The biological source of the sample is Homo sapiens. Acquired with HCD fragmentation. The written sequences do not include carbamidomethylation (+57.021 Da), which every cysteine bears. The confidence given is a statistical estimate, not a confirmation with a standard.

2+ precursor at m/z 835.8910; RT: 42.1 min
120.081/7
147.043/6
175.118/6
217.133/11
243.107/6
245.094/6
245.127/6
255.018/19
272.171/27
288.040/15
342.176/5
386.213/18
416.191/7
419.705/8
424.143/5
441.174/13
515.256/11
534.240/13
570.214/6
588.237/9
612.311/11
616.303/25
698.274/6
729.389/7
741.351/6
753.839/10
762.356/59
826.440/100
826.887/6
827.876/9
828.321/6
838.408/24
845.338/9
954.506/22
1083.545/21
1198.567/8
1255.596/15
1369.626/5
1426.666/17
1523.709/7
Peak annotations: 175.118 is y1, 272.171 is y2, 386.213 is y3, 515.256 is y4, 616.303 is y5, 729.389 is y6, 826.440 is y7, 954.506 is y8, 1083.545 is y9, 1198.567 is y10, 1255.596 is y11, 1369.626 is y12, 1426.666 is y13, 1523.709 is y14, 762.356 is y14^2, 245.127 is b2, 416.191 is b4, 588.237 is b6, 845.338 is b8, 753.839 is y14-17^2, 828.321 is b8-17, 217.133 is a2, 826.887 is parent-18^2, 441.174 is internal PGNGD, 570.214 is internal PGNGDE, 120.081 is imm. F
Possible identities:
  FPGNGDEQPLTENPR, probability 0.99
Calculated mass: 1669.7696 Da